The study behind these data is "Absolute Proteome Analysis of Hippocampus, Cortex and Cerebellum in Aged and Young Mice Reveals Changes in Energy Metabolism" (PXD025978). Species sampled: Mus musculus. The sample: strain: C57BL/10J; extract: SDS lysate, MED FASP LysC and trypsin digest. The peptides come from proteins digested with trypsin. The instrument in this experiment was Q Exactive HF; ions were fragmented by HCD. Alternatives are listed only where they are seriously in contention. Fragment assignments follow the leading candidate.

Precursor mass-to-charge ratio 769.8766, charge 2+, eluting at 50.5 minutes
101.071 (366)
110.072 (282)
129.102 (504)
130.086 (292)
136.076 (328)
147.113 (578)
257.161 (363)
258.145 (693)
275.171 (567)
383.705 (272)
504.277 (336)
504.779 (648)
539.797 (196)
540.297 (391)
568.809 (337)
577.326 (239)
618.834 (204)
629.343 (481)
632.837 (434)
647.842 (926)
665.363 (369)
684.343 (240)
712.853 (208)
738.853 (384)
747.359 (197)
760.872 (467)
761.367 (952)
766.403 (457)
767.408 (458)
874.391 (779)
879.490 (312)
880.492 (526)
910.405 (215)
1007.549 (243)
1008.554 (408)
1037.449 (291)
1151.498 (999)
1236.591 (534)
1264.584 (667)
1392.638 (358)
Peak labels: 147.113 [y1 +K] | 275.171 [y2 +Q] | 665.363 [y5 +YNI] | 647.842 [y11 2+] | 874.391 [b8] | 1037.449 [b9 +Y] | 1151.498 [b10 +N] | 1264.584 [b11 +I] | 1392.638 [b12 +Q] | 129.102 [y1-H2O] | 130.086 [y1-NH3] | 257.161 [y2-H2O] | 258.145 [y2-NH3] | 1236.591 [a11] | 760.872 [parent-H2O 2+] | 761.367 [parent-NH3 2+] | 101.071 [Q immonium] | 136.076 [Y immonium]
Top hit: EDGRTLSDYNIQK (99%)
Elemental formula: C64H103N19O25; Matched intensity: 57%; Backbone bonds with an ion: 6 of 12; Cleavage: one end was not made by the enzyme; Order taken from the database: E1-D2, G3-D8